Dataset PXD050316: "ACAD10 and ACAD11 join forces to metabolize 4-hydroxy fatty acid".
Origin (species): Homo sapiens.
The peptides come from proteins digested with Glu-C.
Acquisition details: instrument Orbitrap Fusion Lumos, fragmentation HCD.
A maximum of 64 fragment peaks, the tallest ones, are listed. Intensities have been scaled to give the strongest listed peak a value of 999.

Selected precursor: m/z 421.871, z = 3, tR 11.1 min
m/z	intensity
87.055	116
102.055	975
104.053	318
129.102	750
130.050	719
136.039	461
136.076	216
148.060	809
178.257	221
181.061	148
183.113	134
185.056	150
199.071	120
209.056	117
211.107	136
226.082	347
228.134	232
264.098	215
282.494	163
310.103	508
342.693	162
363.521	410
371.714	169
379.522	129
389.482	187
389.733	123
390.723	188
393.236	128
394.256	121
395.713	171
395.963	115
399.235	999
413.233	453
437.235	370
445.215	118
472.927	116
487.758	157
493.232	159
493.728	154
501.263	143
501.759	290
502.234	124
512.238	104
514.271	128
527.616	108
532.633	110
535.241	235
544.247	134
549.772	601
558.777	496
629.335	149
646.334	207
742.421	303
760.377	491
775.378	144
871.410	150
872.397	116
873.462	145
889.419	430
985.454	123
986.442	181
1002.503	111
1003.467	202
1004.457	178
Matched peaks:
87.06,imm N
102.06,imm E
104.05,imm M
130.05,y1-H2O
148.06,y1
211.11,b2-NH3
228.13,b2
371.71,b6(2+)
437.24,b7(2+)
501.76,b8(2+)
549.77,b9-H2O(2+)
558.78,b9(2+)
742.42,b6
873.46,b7
1002.50,b8
Proposed peptide: INKRTEMENE
Confidence: very high, 98%
Mods: none; Theoretical neutral mass: 1262.5925 Da; Share of listed intensity explained: 35%; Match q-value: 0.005; Species: Homo sapiens; Precursor neutral mass: 1262.591 Da